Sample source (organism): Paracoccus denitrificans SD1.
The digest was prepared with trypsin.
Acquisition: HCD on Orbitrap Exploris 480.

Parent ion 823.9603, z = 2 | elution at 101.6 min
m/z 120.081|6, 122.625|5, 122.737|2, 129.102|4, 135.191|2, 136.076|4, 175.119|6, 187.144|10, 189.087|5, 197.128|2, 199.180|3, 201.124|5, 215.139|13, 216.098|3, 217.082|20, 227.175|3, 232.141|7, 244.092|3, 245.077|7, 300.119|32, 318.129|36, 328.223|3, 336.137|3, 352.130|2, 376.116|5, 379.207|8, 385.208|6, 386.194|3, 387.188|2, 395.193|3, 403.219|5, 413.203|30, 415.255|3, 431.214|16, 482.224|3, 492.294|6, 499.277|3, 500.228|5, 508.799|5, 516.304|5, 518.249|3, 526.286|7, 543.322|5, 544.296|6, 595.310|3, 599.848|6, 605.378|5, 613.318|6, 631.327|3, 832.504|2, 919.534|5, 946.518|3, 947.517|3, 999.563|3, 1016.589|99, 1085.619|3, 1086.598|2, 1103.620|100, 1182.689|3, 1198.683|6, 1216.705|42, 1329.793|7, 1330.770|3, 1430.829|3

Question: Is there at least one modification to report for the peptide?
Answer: Modifications to report: none.

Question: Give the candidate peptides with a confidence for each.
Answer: SETLLSPSNLLLFGR
Probability: 0.99

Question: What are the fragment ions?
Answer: y1 175.12, y2 232.14, y3 379.21, y4 492.29, y5 605.38, y7 832.50, y8 919.53, y9 1016.59, y9^2 508.80, y10 1103.62, y11 1216.71, y12 1329.79, y13 1430.83, b2 217.08, b3 318.13, b4 431.21, b5 544.30, b6 631.33, y9-NH3 999.56, y10-H2O 1085.62, y10-NH3 1086.60, y11-H2O 1198.68, y11-H2O^2 599.85, b3-H2O 300.12, b4-H2O 413.20, b5-H2O 526.29, b6-H2O 613.32, a2 189.09, a4 403.22, a5 516.30, internal TL-CO 187.14, internal TL-H2O 197.13, internal LL-CO 199.18, internal LS 201.12, internal TL 215.14, internal LL 227.18, internal TLL 328.22, internal LSPS 385.21, internal TLLS 415.26, F immonium 120.08